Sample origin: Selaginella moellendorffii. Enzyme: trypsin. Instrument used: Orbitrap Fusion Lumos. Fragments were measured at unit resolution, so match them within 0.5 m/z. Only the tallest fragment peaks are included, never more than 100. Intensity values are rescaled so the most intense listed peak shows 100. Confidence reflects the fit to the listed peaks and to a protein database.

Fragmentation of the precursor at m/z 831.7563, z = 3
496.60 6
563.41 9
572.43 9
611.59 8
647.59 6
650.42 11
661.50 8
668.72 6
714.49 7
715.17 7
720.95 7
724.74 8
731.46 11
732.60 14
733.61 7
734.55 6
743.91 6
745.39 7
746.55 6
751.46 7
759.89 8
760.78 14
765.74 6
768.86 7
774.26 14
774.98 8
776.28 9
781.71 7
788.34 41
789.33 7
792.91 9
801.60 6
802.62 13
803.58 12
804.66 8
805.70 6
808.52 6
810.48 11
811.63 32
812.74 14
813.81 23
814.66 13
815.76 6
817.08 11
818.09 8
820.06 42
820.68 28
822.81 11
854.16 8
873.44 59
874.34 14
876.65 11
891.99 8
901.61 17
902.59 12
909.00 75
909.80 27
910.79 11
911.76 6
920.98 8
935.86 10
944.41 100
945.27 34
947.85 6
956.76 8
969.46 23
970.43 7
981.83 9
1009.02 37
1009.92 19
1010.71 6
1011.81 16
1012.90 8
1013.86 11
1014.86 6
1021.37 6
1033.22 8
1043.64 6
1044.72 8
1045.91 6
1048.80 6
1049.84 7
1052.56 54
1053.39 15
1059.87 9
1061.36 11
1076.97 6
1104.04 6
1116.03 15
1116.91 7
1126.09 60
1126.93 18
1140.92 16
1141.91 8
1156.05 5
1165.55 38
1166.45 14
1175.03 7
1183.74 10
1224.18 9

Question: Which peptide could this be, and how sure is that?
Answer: QDFSEAAAVFSSLETVSLDHLVK
Match probability: 0.99

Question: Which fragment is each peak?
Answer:
496.60  y4
611.59  y5
724.74  y6
811.63  y7
1011.81  y9
1140.92  y10
788.34  y14++
873.44  y16++
944.41  y18++
1009.02  y19++
1126.09  y21++
820.68  b8
731.46  b7-H2O
802.62  b8-H2O
901.61  b9-H2O
1165.55  b22-H2O++
812.74  y7 13C
902.59  b9-H2O 13C
1012.90  y9 13C
1141.91  y10 13C

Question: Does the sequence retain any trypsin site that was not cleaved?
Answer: No.